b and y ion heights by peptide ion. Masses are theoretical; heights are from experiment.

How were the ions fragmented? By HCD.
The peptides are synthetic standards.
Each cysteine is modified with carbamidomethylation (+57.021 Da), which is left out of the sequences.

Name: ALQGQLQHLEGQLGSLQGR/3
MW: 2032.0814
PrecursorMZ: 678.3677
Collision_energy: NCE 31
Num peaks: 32
175.1190 9 y1
185.1284 38 b2
232.1404 11 y2
313.1870 17 b3
360.1990 14 y3
365.7140 4 y7++
370.2085 6 b4
438.7379 3 b8++
473.2831 8 y4
498.2671 5 b5
559.8013 4 b10++
560.3151 19 y5
588.3120 5 b11++
617.3365 99 y6
647.8467 23 y12++
652.3413 7 b12++
708.8834 2 b13++
711.8760 7 y13++
730.4206 35 y7
768.4181 14 y14++
832.4474 5 y15++
858.4792 6 y8
860.9581 100 y16++
876.4686 3 b8
915.5007 29 y9
924.9874 33 y17++
1044.5432 21 y10
1118.5953 4 b10
1157.6273 10 y11
1175.6167 3 b11
1294.6863 8 y12
1303.6753 4 b12

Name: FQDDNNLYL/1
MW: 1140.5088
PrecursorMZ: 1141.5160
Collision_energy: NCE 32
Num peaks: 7
276.1343 100 b2
295.1652 18 y2
391.1612 40 b3
506.1881 65 b4
620.2311 52 b5
734.2740 71 b6
847.3581 76 b7

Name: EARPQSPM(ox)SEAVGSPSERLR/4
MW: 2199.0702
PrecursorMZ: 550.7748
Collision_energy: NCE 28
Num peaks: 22
175.1190 2 y1
201.0870 3 b2
335.1694 3 b6++
357.1881 6 b3
383.6957 6 b7++
422.7354 5 y7++
451.2462 40 y8++
457.2134 7 b8++
500.7803 37 y9++
511.2560 100 y14+++
536.2989 90 y10++
540.2667 4 y15+++
582.2994 8 b5
600.8202 50 y11++
644.3362 76 y12++
667.3375 11 y18+++
669.3315 37 b6
691.0165 4 y19+++
717.8539 18 y13++
766.3803 20 y14++
766.3842 20 b7
913.4196 5 b8

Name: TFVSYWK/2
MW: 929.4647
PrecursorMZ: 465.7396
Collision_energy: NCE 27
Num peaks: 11
147.1128 3 y1
249.1234 39 b2
333.1921 16 y2
341.6816 1 y5++
348.1918 2 b3
415.2158 2 y6++
435.2238 1 b4
496.2554 8 y3
583.2875 38 y4
682.3559 100 y5
829.4243 11 y6

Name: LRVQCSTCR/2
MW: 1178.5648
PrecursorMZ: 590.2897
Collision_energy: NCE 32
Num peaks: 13
175.1190 66 y1
270.1924 27 b2
369.2609 9 b3
455.6971 14 y7++
497.3195 19 b4
523.2293 20 y4
533.7477 11 y8++
657.3501 16 b5
683.2599 40 y5
811.3185 50 y6
845.4298 38 b7
910.3870 100 y7
1005.4604 22 b8

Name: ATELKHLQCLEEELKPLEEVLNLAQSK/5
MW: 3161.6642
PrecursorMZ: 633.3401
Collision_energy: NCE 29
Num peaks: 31
147.1128 12 y1
173.0921 6 b2
234.1448 18 y2
273.6659 2 y5++
302.1347 3 b3
330.6874 7 y6++
362.2034 11 y3
387.2294 15 y7++
415.2187 5 b4
433.2405 77 y4
461.2613 5 b8++
541.2766 8 b9++
546.3246 43 y5
597.8186 12 b10++
660.3675 100 y6
662.3399 24 b11++
678.3627 13 b17+++
721.3769 30 b18+++
726.8612 14 b12++
764.3911 89 b19+++
773.4516 36 y7
791.3825 32 b13++
793.4567 8 b7
797.4139 29 b20+++
847.9246 22 b14++
872.5200 14 y8
911.9720 9 b15++
1081.5459 7 b9
1081.5618 7 b18++
1146.0830 43 b19++
1195.6172 11 b20++

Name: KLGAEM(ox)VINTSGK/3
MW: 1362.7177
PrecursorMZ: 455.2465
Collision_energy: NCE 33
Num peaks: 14
147.1128 42 y1
204.1343 22 y2
242.1863 10 b2
291.1663 37 y3
323.6651 27 b6++
370.2449 9 b4
392.2140 30 y4
499.2875 62 b5
506.2569 100 y5
618.3187 6 y12++
619.3409 55 y6
646.3229 41 b6
718.4094 30 y7
745.3913 33 b7

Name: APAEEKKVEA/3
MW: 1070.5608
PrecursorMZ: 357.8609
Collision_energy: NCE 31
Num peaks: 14
169.0972 100 b2
219.0975 13 y2
240.1343 63 b3
318.1660 6 y3
352.2029 6 y6++
369.1768 17 b4
416.7242 24 y7++
446.2609 45 y4
452.2427 71 y8++
500.7691 34 y9++
574.3559 29 y5
703.3985 26 y6
832.4411 26 y7
903.4782 29 y8

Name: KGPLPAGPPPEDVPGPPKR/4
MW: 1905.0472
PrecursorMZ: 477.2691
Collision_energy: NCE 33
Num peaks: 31
175.1190 25 y1
186.1237 3 b2
247.1603 9 b5++
249.1634 8 y4++
277.6741 2 y5++
282.6788 4 b6++
283.1765 5 b3
303.2139 1 y2
311.1896 4 b7++
326.2005 24 y6++
359.7159 2 b8++
364.5330 3 y10+++
375.7347 2 y7++
396.2605 32 b4
396.8839 8 y11+++
400.2667 7 y3
429.2348 2 y12+++
433.2481 1 y8++
497.3195 10 y4
497.7694 1 y9++
504.2719 1 y15+++
546.2958 22 y10++
554.3409 16 y5
564.3504 4 b6
594.8222 48 y11++
621.3719 100 b7
643.3486 2 y12++
651.3937 82 y6
718.4246 2 b8
750.4621 11 y7
865.4890 8 y8